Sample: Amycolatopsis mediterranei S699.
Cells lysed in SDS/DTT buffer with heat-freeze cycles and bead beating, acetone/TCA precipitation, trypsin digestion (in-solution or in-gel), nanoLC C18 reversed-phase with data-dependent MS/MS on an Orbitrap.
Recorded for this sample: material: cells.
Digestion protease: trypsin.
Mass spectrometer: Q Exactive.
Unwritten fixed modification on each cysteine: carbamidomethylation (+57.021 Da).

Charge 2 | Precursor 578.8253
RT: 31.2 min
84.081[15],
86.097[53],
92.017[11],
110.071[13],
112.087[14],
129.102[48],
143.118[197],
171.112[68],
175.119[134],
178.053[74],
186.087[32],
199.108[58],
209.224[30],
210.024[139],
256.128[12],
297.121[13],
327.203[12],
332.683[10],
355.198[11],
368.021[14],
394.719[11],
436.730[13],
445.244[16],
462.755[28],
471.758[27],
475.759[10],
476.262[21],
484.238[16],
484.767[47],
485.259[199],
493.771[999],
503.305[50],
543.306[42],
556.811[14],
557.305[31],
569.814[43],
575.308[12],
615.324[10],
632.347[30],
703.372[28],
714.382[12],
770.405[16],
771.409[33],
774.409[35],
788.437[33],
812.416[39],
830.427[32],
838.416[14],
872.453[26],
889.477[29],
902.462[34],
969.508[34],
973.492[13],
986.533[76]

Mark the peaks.
112.087 imm(R-NH3), 143.118 a2, 171.112 b2, 175.119 y1, 199.108 internal PT, 256.128 internal PTG, 355.198 internal VPTG, 394.719 y7^2, 436.730 y8-NH3^2, 445.244 y8^2, 484.238 internal PTGVE, 484.767 y9-H2O^2, 485.259 y9-NH3^2, 493.771 y9^2, 503.305 y4, 543.306 y10^2, 569.814 precursor-H2O^2, 615.324 y5-NH3, 632.347 y5, 714.382 y6-NH3, 771.409 y7-NH3, 788.437 y7, 872.453 y8-NH3, 889.477 y8, 969.508 y9-NH3, 986.533 y9

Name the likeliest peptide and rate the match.
  AVPTGVEATRR (99%)